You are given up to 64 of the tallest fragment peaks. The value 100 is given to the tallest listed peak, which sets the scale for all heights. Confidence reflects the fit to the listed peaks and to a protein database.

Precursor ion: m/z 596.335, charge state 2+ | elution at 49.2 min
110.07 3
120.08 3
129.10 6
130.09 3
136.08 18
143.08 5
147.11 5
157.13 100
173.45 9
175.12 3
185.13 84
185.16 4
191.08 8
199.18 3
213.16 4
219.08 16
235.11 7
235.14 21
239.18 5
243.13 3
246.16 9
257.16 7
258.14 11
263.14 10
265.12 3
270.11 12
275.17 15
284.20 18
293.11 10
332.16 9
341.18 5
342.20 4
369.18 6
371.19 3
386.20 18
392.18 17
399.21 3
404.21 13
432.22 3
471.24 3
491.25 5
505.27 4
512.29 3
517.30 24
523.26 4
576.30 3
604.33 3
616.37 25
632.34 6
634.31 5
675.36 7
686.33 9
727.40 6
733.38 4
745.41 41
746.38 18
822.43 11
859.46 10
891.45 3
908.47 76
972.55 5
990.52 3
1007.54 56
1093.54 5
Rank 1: AIVYEVLEQK [0.99]
Modifications: none
Formula: C55H90N12O17
Calculated monoisotopic mass: 1190.6547 Da
Share of listed intensity explained: 76%
Backbone bonds with an ion: 8 of 9
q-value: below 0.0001
Source protein: Peptidyl-prolyl cis-trans isomerase (SMUL_2042, A0AA86APA5)
Protein positions: 426-435
Precursor neutral mass: 1190.655 Da
Fragment ions:
147.11  y1
275.17  y2
404.21  y3
517.30  y4
616.37  y5
745.41  y6
908.47  y7
1007.54  y8
185.13  b2
284.20  b3
576.30  b5
129.10  y1-H2O
130.09  y1-NH3
257.16  y2-H2O
258.14  y2-NH3
386.20  y3-H2O
727.40  y6-H2O
891.45  y7-NH3
990.52  y8-NH3
157.13  a2
185.16  internal-IV-CO
213.16  internal-IV
235.14  internal-VY-CO
243.13  internal-LE
263.14  internal-VY
265.12  internal-YE-CO
293.11  internal-YE
342.20  internal-EVL
371.19  internal-LEQ
392.18  internal-VYE
471.24  internal-EVLE
491.25  internal-VYEV
505.27  internal-IVYE
136.08  Y immonium

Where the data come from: Species listed for the study: Sulfurospirillum multivorans and Sulfurospirillum cavolei NBRC 109482. The sample: material: cells; extract: crude extract, short SDS gel cleanup. The peptides come from proteins digested with trypsin. The spectra come from Orbitrap Fusion, and fragmentation was by HCD.